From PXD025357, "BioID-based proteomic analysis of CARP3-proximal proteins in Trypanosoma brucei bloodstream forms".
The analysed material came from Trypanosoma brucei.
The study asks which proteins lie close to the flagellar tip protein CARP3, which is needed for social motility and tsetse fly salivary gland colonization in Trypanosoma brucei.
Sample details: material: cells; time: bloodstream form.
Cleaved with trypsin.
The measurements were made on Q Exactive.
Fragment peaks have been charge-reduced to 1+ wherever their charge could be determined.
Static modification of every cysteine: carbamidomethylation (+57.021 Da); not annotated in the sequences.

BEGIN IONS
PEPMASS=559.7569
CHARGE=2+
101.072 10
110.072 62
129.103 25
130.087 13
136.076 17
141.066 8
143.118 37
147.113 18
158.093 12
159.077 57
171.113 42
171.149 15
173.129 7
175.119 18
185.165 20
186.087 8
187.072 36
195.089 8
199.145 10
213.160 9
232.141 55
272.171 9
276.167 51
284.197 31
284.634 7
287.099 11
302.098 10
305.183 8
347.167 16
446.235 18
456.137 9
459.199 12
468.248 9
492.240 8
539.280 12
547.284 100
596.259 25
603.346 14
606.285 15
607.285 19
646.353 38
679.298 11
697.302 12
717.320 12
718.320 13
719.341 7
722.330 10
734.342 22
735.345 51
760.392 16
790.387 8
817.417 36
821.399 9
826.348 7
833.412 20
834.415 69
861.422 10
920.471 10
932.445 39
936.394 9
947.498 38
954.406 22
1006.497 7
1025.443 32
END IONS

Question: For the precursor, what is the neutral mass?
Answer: It is 1117.499 Da, since (m/z − 1.00728) × 2 gives that value.

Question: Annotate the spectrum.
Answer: 158.093 y1-NH3; 159.077 a2; 175.119 y1; 187.072 b2; 232.141 y2; 287.099 DGN internal; 302.098 b3; 347.167 y3; 446.235 y4; 456.137 b5-NH3; 547.284 y5; 646.353 y6; 760.392 y7; 817.417 y8; 932.445 y9

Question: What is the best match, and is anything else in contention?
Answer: DADGNVTVDGR, almost certain, 99%

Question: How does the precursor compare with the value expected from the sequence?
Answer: Calculated m/z: 559.7573; error: -0.7 ppm.